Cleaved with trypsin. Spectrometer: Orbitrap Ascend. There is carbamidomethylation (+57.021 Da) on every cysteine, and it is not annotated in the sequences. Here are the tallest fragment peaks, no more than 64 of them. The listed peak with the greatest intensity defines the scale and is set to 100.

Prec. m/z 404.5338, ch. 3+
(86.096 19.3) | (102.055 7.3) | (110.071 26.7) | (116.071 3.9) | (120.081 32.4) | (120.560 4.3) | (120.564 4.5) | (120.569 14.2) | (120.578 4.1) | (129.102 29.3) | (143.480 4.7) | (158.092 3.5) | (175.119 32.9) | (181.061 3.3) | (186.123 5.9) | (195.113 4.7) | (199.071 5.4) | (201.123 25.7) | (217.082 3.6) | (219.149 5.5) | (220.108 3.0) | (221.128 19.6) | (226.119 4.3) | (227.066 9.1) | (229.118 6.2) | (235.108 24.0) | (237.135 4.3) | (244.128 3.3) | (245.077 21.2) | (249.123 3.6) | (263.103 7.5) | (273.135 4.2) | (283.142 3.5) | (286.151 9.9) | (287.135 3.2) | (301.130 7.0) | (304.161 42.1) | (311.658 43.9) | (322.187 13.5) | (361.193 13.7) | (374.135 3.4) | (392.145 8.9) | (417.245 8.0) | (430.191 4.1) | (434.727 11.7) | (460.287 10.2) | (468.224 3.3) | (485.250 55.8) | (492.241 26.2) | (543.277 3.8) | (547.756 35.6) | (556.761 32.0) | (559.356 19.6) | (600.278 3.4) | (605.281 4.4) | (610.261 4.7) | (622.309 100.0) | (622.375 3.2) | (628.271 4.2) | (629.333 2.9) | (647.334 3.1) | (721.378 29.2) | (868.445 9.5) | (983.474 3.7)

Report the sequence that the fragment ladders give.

The neutral mass of the precursor (m/z 404.5338, 3+) is 1210.580 Da.

We read the y series from the C-terminus, starting from water plus a proton (19.018):
y1 175.119: +156.101 = R
y2 322.187: +147.068 = F
y3 485.250: +163.063 = Y
y4 622.309: +137.059 = H
y5 721.378: +99.069 = V
y6 868.445: +147.067 = F
y7 983.474: +115.029 = D
Going from the last y ion to the whole peptide (MH+): 228.11 = a gap that could be D + L/I, or E + V, or M + P

That gives [228.11]DFVHYFR; these steps do not settle the rest.

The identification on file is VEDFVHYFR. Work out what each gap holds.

Gap 228.11 -> VE (228.111)
Peptide mass: 1210.577 Da (calculated).

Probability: 99%
Identified fragments: {"y4": 622.309, "y3": 485.250, "y4^2": 311.658, "y8-18^2": 547.756, "y1": 175.119, "imm(F)": 120.081, "y8^2": 556.761, "y5": 721.378, "imm(H)": 110.071, "y7^2": 492.241, "a2": 201.123, "internal DF-28": 235.108, "internal ED": 245.077, "y5^2": 361.193, "y2": 322.187, "y6^2": 434.727, "y6": 868.445, "internal ED-18": 227.066, "internal EDF": 392.145, "internal DF": 263.103, "imm(E)": 102.055, "internal HY": 301.130, "b2": 229.118, "y4-17": 605.281, "internal VH": 237.135, "internal HY-28": 273.135, "y7": 983.474, "internal ED-28": 217.082, "y1-17": 158.092, "internal EDF-18": 374.135, "y3-17": 468.224}